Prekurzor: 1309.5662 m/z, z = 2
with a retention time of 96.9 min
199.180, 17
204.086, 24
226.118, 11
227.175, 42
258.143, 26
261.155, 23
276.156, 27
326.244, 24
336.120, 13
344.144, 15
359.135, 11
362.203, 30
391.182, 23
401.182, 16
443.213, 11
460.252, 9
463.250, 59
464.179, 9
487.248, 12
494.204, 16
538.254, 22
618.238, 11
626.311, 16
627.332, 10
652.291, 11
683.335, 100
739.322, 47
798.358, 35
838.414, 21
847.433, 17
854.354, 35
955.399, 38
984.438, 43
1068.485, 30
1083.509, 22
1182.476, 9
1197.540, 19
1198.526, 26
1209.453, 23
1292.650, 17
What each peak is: y6 = 739.32, y8 = 955.40, y7 = 854.35, y9 = 1068.49, y2 = 276.16, y2-18 = 258.14, y3 = 391.18, b13 = 1209.45, y4 = 538.25, y10 = 1197.54, y5 = 652.29, int DDVI = 443.21, int DSNF = 464.18
Possible identities:
  TGSGSSDGSDKDDVIELTDSNFDEK [90%]
PTMs: none | Monoisotopic mass: 2617.1151 Da | Error: +1.0 ppm | Backbone bonds with an ion: 10 of 24 | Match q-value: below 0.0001 | Source protein: protein disulfide-isomerase (A0A3Q0KSZ2) | Position in protein: 135-159

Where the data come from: The biological material was derived from Schistosoma mansoni. Sample conditions: material: male head; time: adult, 45 days after mouse infection; sex: male. The sample was digested using trypsin.